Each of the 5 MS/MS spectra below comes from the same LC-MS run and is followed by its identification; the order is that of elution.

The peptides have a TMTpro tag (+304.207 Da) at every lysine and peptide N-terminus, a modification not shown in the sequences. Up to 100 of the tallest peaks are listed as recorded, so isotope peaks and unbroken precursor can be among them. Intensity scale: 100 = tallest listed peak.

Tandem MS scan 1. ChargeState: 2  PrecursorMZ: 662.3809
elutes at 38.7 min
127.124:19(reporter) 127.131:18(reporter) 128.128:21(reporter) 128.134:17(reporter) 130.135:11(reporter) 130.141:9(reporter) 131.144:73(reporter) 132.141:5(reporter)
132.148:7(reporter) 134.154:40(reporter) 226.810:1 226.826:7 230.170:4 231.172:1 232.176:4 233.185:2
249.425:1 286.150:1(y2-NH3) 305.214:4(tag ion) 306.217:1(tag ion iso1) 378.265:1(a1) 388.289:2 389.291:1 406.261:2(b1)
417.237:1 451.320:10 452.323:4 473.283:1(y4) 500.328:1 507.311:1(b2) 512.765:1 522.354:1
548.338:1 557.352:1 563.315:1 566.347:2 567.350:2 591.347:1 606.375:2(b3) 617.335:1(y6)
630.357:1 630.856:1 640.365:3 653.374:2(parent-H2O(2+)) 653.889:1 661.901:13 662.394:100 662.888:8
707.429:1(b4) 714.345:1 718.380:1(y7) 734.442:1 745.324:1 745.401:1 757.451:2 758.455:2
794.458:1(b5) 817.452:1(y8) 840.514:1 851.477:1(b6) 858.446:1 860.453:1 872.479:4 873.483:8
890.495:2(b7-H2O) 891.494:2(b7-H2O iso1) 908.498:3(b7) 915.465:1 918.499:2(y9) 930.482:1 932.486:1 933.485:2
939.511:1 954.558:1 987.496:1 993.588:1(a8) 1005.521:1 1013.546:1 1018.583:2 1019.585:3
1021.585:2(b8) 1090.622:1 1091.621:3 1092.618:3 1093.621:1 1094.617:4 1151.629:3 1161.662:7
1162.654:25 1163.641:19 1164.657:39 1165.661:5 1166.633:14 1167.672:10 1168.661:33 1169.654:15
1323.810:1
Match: TTVTSGGLQR (strong, 90%)
Modified residues: only the fixed ones | Theoretical neutral mass: 1322.7479 Da | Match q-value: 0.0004

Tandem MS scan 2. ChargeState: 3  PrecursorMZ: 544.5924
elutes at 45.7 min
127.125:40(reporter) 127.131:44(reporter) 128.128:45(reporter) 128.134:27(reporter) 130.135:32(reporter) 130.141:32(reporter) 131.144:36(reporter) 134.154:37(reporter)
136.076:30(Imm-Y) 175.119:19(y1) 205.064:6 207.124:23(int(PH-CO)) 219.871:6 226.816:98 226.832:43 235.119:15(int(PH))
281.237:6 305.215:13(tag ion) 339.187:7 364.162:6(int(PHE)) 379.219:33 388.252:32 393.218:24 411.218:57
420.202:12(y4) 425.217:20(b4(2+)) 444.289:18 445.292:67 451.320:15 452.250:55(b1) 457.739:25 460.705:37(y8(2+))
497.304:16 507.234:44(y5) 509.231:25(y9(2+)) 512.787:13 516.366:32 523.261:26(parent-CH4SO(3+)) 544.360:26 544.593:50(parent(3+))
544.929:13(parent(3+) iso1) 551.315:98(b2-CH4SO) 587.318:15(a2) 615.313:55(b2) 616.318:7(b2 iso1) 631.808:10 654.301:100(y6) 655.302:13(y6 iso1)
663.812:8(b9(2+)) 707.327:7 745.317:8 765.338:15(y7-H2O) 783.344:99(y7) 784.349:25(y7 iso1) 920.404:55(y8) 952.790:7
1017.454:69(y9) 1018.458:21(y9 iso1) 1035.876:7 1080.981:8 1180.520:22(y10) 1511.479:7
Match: M(ox)YPHEFSGGMR (very strong, 99%)
Modified residues: oxidation on M1 | Theoretical neutral mass: 1630.7557 Da | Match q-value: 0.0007

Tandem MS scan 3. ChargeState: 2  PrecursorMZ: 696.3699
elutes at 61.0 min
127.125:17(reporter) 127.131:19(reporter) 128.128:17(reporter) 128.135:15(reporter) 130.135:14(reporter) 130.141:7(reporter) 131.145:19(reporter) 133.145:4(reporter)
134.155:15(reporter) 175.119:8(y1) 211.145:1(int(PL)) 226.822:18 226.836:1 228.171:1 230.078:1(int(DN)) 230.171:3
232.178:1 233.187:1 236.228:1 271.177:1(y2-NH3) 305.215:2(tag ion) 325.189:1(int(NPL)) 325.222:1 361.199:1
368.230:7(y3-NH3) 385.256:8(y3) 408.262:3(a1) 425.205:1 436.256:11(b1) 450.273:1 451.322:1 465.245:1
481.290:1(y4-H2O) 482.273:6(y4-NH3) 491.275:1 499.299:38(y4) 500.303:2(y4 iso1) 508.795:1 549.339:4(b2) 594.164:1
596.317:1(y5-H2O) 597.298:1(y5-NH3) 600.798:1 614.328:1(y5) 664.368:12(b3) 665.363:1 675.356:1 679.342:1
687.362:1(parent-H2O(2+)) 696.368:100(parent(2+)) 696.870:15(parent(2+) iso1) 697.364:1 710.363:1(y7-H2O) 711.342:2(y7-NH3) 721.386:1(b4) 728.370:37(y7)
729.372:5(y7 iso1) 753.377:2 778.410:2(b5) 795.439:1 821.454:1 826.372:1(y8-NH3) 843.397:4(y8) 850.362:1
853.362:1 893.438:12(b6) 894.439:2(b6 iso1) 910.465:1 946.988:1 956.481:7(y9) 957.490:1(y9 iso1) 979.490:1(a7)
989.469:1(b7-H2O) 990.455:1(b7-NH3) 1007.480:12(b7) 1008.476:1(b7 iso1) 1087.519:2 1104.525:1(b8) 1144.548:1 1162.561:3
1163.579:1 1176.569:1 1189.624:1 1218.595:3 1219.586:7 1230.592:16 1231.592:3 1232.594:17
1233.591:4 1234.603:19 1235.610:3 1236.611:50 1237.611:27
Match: MLDGGDNPLR (very strong, 99%)
Modified residues: only the fixed ones | Theoretical neutral mass: 1390.7199 Da | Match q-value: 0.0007

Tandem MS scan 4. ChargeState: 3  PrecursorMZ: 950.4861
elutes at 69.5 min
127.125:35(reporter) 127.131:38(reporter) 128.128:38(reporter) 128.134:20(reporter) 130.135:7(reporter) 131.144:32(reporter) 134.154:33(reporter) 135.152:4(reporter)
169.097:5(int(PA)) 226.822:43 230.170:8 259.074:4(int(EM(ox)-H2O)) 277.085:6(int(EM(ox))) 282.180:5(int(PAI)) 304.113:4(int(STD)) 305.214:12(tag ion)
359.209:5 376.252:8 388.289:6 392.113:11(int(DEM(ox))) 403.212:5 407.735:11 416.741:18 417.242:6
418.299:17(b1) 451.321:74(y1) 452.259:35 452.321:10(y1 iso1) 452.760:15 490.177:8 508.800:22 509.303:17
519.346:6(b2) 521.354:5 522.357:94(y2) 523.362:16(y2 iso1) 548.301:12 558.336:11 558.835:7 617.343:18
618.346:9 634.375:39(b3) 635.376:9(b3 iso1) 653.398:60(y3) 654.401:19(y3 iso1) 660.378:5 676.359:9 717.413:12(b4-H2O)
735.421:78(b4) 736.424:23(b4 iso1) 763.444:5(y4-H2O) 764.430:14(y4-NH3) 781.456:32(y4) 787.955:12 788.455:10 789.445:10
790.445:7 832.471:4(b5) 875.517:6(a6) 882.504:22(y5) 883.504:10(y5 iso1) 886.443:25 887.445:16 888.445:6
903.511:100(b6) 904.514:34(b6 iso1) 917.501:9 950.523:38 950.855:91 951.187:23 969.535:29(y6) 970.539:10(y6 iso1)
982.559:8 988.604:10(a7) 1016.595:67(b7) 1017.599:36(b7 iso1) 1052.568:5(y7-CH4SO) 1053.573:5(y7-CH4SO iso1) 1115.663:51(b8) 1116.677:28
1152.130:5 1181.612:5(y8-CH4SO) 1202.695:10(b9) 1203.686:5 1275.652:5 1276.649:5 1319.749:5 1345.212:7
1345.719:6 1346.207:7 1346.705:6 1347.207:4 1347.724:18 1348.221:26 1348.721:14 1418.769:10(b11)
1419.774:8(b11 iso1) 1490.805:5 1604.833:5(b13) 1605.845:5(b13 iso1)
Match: LTDTPAIVSTDADEM(ox)STQMAK (very strong, 99%)
Modified residues: oxidation on M15 | Theoretical neutral mass: 2848.4331 Da | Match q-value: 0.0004

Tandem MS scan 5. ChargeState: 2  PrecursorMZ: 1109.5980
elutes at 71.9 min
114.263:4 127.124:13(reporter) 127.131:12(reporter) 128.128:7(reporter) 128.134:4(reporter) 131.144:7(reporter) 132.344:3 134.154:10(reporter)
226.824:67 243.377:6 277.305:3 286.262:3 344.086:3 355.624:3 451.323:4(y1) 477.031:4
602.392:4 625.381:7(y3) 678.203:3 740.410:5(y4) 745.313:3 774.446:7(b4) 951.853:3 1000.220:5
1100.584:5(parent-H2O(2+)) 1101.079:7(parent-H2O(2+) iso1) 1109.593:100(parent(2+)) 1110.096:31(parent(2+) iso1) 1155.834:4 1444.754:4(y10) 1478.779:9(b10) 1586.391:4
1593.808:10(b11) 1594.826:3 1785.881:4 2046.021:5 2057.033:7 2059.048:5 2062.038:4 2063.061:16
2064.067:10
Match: TRPDLSEIFDDSSK (strong, 90%)
Modified residues: only the fixed ones | Theoretical neutral mass: 2217.1774 Da | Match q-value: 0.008

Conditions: The sample was digested using trypsin. Spectrometer: Orbitrap Fusion Lumos.